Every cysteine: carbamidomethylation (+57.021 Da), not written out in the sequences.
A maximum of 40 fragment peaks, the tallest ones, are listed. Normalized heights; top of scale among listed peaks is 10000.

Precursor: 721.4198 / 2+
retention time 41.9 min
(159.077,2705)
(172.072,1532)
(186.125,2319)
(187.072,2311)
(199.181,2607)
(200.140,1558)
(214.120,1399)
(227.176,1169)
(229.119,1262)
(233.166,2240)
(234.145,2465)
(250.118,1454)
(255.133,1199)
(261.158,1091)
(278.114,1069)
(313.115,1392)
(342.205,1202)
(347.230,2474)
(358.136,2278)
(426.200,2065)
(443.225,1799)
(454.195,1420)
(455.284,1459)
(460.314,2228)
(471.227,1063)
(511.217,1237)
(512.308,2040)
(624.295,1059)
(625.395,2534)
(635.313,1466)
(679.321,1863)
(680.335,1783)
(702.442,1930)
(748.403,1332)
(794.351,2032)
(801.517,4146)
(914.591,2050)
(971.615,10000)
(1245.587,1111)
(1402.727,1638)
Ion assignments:
159.077 a2
172.072 internal GN
187.072 b2
199.181 internal LL-CO
227.176 internal LL
229.119 internal VE
234.145 y2
342.205 internal IVE
347.230 y3
358.136 b4
454.195 b5-NH3
460.314 y4
511.217 b6-NH3
624.295 b7-NH3
702.442 y6
801.517 y7
914.591 y8
971.615 y9
Candidate sequences:
  GEGNIGIVELLISK - very strong, 99%
Calculated monoisotopic mass: 1440.8188 Da; Error: +4.3 ppm; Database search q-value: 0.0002; Observed mass: 1440.825 Da
Likely interfering peptide: EHSPAIIFIDEIDSLCGSR/3 at m/z 720.36, with b6 635.313, y6 679.321, b7 748.403, y7 794.351

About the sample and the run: The study characterises S-adenosylmethionine synthetase (PfSAMS) of Plasmodium falciparum with a conditional knockdown and proximity-dependent biotin identification (BioID). Parasite lines expressing PfSAMS fused to GFP-BirA were biotin-labelled, and biotinylated proteins from schizonts or gametocytes were enriched on streptavidin and compared with controls to define the PfSAMS interaction network. Recorded for this sample: organism: Plasmodium falciparum; strain: NF54; extract: streptavidin pull-down of biotinylated proteins; method: nanoLC-MS/MS Orbitrap Exploris 480 DDA positive mode. Cleaved with trypsin. Spectra were acquired by HCD fragmentation.